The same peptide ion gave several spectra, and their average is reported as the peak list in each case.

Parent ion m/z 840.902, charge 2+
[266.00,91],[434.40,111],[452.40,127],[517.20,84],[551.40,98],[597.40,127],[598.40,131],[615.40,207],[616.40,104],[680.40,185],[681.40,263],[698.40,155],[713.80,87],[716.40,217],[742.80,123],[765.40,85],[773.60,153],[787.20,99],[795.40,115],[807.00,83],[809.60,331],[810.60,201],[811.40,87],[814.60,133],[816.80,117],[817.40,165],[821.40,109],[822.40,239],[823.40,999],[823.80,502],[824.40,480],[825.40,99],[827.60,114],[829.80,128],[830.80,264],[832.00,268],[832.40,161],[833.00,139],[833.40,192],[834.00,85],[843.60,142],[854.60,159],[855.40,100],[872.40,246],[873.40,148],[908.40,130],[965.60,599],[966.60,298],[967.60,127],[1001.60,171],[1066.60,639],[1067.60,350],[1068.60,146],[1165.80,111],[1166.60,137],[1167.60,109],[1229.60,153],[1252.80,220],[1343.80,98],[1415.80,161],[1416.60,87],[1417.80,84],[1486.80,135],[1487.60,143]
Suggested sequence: GHAYSVTGVEEVNYR (prob. 0.99)
PTMs: none | Formula: C73H109N21O25 | Monoisotopic mass: 1679.7903 Da | Intensity explained: 48% | Backbone bonds with an ion: 12 of 14
Identified fragments: y3-H2O = 434.40, y3 = 452.40, y4 = 551.40, b6-H2O = 597.40, b6 = 615.40, b6 M+1 = 616.40, y5 = 680.40, b7-H2O = 698.40, b7 = 716.40, b8 = 773.60, y6 = 809.60, y6 M+1 = 810.60, precursor-H2O^2 = 832.00, b9-H2O = 854.60, b9-H2O M+1 = 855.40, b9 = 872.40, b9 M+1 = 873.40, y8 = 965.60, y8 M+1 = 966.60, b10 = 1001.60, y9 = 1066.60, y9 M+1 = 1067.60, y10 = 1165.80, b12 = 1229.60, y11 = 1252.80, b13 = 1343.80, y12 = 1415.80, y13 = 1486.80

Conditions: The sample material stems from Danio rerio. Which fragmentation method? CID. MS2 resolution: low (0.5 m/z tolerance).